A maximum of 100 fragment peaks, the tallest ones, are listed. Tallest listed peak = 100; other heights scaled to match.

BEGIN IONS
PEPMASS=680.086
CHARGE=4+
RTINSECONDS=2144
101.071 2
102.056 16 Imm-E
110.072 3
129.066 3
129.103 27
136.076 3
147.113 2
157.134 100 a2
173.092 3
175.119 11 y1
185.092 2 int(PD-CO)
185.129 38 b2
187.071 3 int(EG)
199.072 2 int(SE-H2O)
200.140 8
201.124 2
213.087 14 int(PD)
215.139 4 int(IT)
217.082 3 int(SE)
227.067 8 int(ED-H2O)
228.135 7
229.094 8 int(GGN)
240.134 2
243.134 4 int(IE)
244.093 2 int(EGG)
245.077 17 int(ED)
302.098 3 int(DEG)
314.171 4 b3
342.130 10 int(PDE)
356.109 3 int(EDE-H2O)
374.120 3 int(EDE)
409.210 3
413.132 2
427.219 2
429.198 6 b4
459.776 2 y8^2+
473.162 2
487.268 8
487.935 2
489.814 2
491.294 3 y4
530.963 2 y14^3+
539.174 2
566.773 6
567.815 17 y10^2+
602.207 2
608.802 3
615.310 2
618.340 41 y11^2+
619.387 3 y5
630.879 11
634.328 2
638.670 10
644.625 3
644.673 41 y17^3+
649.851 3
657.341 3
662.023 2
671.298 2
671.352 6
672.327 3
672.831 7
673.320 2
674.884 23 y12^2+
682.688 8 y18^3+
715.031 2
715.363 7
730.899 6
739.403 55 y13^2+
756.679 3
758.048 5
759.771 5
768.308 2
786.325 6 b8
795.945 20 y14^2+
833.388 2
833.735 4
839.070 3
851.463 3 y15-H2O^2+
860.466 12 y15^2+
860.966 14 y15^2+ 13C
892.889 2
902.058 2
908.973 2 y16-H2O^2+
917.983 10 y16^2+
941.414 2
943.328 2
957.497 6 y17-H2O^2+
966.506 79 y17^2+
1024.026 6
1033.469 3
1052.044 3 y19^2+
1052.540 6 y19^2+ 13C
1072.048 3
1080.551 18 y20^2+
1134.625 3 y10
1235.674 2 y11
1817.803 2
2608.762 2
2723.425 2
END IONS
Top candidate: AIEDEGGNPDEIEITSEGNKKTSKR
Confidence in the match: 99%
Lower-ranked matches: none found
Modified residues: none; Elemental formula: C111H185N33O46; Calculated mass: 2716.3151 Da; Explained intensity: 75%; Backbone bonds with an ion: 18 of 24; From protein: Scaffold attachment factor B1 (SAFB, Q15424); Protein positions: 64-88; Species: Homo sapiens; Observed mass: 2716.315 Da; Order not fixed by the main ion series: A1-I2, S16-E17, G18-K20, T22-K24

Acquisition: Sample origin: Homo sapiens. Digested with trypsin. These are HCD spectra.